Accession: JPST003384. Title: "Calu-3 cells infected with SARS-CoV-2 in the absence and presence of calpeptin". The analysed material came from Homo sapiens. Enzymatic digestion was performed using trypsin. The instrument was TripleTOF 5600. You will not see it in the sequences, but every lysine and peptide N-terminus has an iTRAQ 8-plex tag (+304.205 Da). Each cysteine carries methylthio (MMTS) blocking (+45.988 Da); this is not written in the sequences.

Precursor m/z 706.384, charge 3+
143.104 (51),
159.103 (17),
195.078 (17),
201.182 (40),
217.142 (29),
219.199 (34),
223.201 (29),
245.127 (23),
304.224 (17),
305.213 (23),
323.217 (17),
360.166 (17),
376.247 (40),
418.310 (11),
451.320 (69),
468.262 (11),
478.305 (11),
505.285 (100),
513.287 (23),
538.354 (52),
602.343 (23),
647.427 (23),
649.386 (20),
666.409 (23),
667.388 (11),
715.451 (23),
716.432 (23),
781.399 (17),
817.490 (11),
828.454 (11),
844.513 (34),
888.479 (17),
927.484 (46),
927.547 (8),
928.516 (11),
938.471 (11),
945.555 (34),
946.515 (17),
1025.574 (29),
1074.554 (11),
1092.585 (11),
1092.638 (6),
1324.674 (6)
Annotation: 451.320 y1, 538.354 y2, 666.409 y3, 928.516 y5, 1025.574 y6, 513.287 y6++, 376.247 b1, 505.285 b2, 602.343 b3, 1092.585 b7, 649.386 y3-NH3, 305.213 intact tag
Suggested sequence: AEPLETFPFDQSK (99%)
Modified residues: only the fixed ones | Chemical formula: C83[13C]14H149N21[15N]2O29 | Calculated monoisotopic mass: 2116.1302 Da | Intensity explained: 40% | Bond coverage: 8 of 12 | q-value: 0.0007 | Precursor neutral mass: 2116.130 Da | Stretches of unproven order: L4-F7, F9-D10